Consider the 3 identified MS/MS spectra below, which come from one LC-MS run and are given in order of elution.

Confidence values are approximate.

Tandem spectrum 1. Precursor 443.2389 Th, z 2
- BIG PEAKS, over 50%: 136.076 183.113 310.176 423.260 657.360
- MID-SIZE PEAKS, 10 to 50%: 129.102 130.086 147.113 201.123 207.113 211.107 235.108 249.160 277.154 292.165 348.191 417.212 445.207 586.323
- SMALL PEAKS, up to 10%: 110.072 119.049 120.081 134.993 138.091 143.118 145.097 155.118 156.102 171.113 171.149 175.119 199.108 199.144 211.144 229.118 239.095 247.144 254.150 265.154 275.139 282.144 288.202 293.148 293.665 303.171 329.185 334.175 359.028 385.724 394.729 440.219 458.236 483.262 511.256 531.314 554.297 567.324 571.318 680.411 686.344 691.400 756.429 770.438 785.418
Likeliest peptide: Q[Deamidated]VAYIYK
Probability correct: 0.99
Explained intensity: 80%
Source protein: Adenylyl cyclase-associated protein 1 (CAP1, Q01518)
Species: Homo sapiens
Assigned peaks: 129.102 = y1-H2O; 130.086 = y1-NH3; 136.076 = Imm-Y; 143.118 = int(VA-CO); 147.113 = y1; 171.113 = int(VA); 201.123 = a2; 207.113 = int(AY-CO); 211.107 = b2-H2O; 229.118 = b2; 235.108 = int(AY); 249.160 = int(YI-CO); 277.154 = int(YI); 282.144 = b3-H2O; 292.165 = y2-H2O; 293.148 = y2-NH3; 293.665 = y4(2+); 310.176 = y2; 329.185 = y5(2+); 334.175 = int(VAY); 348.191 = int(AYI); 423.260 = y3; 440.219 = int(YIY); 445.207 = b4-H2O; 511.256 = int(AYIY); 586.323 = y4; 657.360 = y5; 756.429 = y6

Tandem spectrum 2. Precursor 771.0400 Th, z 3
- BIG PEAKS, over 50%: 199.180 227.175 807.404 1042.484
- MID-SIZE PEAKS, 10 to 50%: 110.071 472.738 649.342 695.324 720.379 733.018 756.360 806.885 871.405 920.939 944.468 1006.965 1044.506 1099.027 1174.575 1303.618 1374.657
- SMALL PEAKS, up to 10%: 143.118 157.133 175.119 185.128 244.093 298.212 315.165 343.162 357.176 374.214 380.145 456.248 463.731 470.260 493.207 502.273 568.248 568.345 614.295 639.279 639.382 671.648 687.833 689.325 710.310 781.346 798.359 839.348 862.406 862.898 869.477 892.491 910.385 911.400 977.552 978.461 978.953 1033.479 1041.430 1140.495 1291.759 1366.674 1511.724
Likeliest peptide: ILAGDVETHAEMVHSAFQAQR via the M+1 peak
Probability correct: 0.90
Explained intensity: 83%
Source protein: Adenylyl cyclase-associated protein 2 (CAP2, P40123)
Species: Homo sapiens
Assigned peaks: 110.071 = Imm-H; 157.133 = int(LA-CO); 175.119 = y1; 185.128 = int(LA); 199.180 = a2; 227.175 = b2; 244.093 = int(AGD); 298.212 = b3; 343.162 = int(AGDV); 357.176 = int(LAGD); 374.214 = y3; 463.731 = y8-H2O(2+); 470.260 = b5; 472.738 = y8(2+); 502.273 = y4; 649.342 = y5; 671.648 = y18(3+); 687.833 = y12(2+); 695.324 = y19(3+); 720.379 = y6; 733.018 = y20(3+); 756.360 = y13(2+); 806.885 = y14(2+); 807.404 = y7; 862.406 = y15-H2O(2+); 862.898 = y15-NH3(2+); 871.405 = y15(2+); 920.939 = y16(2+); 944.468 = y8; 978.461 = y17(2+); 1006.965 = y18(2+); 1033.479 = y19-H2O(2+); 1042.484 = y19(2+); 1099.027 = y20(2+); 1174.575 = y10; 1303.618 = y11; 1366.674 = b13; 1374.657 = y12; 1511.724 = y13

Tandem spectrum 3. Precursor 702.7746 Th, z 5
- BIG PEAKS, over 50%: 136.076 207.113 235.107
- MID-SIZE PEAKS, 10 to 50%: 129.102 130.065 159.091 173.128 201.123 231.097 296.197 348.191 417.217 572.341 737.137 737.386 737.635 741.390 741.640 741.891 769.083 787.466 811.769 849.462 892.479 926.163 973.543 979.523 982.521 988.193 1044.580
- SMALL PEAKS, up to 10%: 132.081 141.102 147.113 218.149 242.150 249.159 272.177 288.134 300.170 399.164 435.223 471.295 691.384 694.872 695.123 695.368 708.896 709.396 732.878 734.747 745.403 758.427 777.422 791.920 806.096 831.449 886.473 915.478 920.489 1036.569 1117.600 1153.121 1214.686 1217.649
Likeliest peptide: AYLSIWTELQAYIKEFHTTGLAWSKTGPVAK
Probability correct: 0.99
Explained intensity: 68%
Source protein: Adenylyl cyclase-associated protein 1 (CAP1, Q01518)
Species: Homo sapiens
Assigned peaks: 129.102 = y1-H2O; 136.076 = Imm-Y; 147.113 = y1; 159.091 = Imm-W; 201.123 = y2-NH3; 207.113 = a2; 218.149 = y2; 231.097 = int(TE); 235.107 = b2; 242.150 = int(LQ); 272.177 = int(IW-CO); 288.134 = int(WT); 300.170 = int(IW); 348.191 = b3; 417.217 = b4-H2O; 435.223 = b4; 471.295 = y5; 572.341 = y6; 708.896 = y14(2+); 709.396 = y14(2+) M+1; 745.403 = y20(3+); 769.083 = y21(3+); 777.422 = y15(2+); 787.466 = y8; 811.769 = y22(3+); 849.462 = y23(3+); 892.479 = y24(3+); 915.478 = y17(2+); 926.163 = y25(3+); 973.543 = y9; 979.523 = y18(2+); 988.193 = y26(3+); 1044.580 = y10; 1117.600 = y20(2+); 1153.121 = y21(2+); 1214.686 = y12

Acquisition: Taxon: Homo sapiens. The protein sample was treated with trypsin for digestion. Fragmentation by HCD.